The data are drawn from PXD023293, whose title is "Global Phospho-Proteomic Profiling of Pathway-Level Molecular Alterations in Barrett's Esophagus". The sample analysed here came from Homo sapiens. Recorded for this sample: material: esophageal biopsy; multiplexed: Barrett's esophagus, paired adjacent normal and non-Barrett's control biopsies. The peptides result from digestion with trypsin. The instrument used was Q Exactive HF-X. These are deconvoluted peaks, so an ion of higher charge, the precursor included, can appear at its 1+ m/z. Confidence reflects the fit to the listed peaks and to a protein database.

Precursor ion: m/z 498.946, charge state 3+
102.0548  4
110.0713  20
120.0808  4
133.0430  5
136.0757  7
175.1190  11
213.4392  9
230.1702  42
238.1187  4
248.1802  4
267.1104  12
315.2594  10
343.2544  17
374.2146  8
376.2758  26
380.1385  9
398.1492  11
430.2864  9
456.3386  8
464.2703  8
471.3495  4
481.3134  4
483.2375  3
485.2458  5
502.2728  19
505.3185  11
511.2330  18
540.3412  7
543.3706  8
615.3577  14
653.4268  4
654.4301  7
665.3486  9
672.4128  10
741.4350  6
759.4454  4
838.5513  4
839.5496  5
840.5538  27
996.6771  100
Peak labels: 102.0548 is Imm-E, 133.0430 is Imm-C(cam), 230.1702 is tag ion, 315.2594 is a1, 343.2544 is b1, 376.2758 is y1, 430.2864 is b2, 505.3185 is y2, 543.3706 is b3, 665.3486 is y3, 672.4128 is b4, 741.4350 is b5-H2O, 759.4454 is b5
Peptide candidates:
#1 [TMT6plex]-ISIESAC[Carbamidomethyl]EK[TMT6plex] (0.99)
Modifications: a TMT 6/10/11-plex tag on the N-terminus, carbamidomethylation on C7 and a TMT 6/10/11-plex tag on K9 | Chemical formula: C58[13C]8H113N13[15N]2O21S | Share of listed intensity explained: 32% | Source protein: Mediator of RNA polymerase II transcription subunit 17 (MED17, Q9NVC6) | Observed mass: 1493.816 Da